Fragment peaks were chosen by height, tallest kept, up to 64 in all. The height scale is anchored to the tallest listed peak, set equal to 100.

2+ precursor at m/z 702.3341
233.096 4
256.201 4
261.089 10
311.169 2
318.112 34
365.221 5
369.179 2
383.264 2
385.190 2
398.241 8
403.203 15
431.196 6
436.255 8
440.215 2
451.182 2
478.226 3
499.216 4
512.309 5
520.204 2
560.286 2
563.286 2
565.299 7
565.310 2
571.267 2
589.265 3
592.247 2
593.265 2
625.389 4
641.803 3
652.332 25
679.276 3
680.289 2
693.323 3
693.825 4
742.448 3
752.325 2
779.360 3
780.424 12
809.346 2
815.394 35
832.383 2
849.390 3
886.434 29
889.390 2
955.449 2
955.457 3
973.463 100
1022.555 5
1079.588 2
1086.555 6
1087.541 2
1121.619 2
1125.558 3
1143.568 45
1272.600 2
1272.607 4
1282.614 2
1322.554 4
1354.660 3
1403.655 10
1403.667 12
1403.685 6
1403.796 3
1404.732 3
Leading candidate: MEGLSAYSEAAFK, secure
Formula: C62H94N14O21S
Calculated monoisotopic mass: 1402.6439 Da
Mass error: +7.0 ppm
Explained intensity: 74%
Order not fixed by the main ion series: A11-K13
Assigned peaks:
233.096 4 a(2)
256.201 4 ?
261.089 10 b(2)
311.169 2 ?
318.112 34 b(3)
365.221 5 y(3)
369.179 2 ?
383.264 2 ?
385.190 2 ?
398.241 8 ?
403.203 15 a(4)
431.196 6 b(4)
436.255 8 y(4)
440.215 2 ?
451.182 2 internal AYSE
478.226 3 y(9)-H2O++
499.216 4 ?
512.309 5 ?
520.204 2 ?
560.286 2 ?
563.286 2 y(11)-H2O++
565.299 7 y(5)
565.310 2 ?
571.267 2 ?
589.265 3 b(6)
592.247 2 ?
593.265 2 ?
625.389 4 ?
641.803 3 ?
652.332 25 y(6)
679.276 3 ?
680.289 2 ?
693.323 3 p-H2O++
693.825 4 p-H2O++ M+1
742.448 3 ?
752.325 2 b(7)
779.360 3 ?
780.424 12 ?
809.346 2 ?
815.394 35 y(7)
832.383 2 ?
849.390 3 ?
886.434 29 y(8)
889.390 2 ?
955.449 2 y(9)-H2O
955.457 3 ?
973.463 100 y(9)
1022.555 5 ?
1079.588 2 ?
1086.555 6 y(10)
1087.541 2 ?
1121.619 2 ?
1125.558 3 y(11)-H2O
1143.568 45 y(11)
1272.600 2 ?
1272.607 4 y(12)
1282.614 2 ?
1322.554 4 ?
1354.660 3 ?
1403.655 10 p
1403.667 12 ?
1403.685 6 ?
1403.796 3 ?
1404.732 3 ?

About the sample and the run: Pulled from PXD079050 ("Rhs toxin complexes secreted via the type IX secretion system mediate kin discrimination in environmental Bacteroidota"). This one is from Chryseobacterium nematophagum. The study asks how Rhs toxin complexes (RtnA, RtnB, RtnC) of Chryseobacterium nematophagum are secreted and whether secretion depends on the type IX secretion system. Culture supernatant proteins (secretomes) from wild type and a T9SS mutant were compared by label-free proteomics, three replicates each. Sample conditions: material: culture supernatant (secreted proteins); time: overnight culture; extract: TCA precipitation. Digestion of the proteins employed trypsin. MS/MS acquired on timsTOF HT.